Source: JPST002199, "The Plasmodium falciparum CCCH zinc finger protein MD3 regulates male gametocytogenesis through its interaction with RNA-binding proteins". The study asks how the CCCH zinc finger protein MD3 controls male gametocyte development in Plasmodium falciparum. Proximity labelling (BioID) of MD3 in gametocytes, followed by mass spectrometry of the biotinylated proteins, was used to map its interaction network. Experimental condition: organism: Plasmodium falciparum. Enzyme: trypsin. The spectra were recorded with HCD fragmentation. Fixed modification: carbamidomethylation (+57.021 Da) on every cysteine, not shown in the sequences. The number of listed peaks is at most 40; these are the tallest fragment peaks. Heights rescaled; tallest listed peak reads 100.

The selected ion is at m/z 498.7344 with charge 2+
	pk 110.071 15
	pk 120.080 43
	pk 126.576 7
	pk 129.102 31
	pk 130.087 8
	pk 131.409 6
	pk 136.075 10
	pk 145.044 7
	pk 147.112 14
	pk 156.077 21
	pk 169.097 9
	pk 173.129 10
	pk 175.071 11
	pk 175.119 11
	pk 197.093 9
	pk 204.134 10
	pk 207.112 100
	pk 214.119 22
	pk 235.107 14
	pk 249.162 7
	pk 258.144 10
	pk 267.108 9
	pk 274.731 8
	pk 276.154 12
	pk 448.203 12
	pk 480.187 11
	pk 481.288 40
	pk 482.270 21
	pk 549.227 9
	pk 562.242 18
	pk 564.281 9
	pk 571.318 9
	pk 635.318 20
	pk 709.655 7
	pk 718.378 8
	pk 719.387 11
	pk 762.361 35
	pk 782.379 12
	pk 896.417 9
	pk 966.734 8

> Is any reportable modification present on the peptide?
Nope.

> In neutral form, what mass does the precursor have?
995.454 Da, which is the difference m/z − 1.00728 multiplied by 2.

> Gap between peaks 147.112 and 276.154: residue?
The residue matching the gap of 129.042 is glutamate (E), residue mass 129.043.

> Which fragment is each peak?
207.112 is a2; 120.080 is imm(F); 762.361 is y7; 129.102 is y1-18; 562.242 is y5; 147.112 is y1; 235.107 is b2; 276.154 is y2; 448.203 is y4; 258.144 is y2-18; 130.087 is y1-17

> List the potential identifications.
SFSINGDEK - 0.99

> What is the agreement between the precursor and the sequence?
Computed m/z 498.7353, giving -1.7 ppm error.

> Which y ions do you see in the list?
y1, y2, y4, y5 and y7.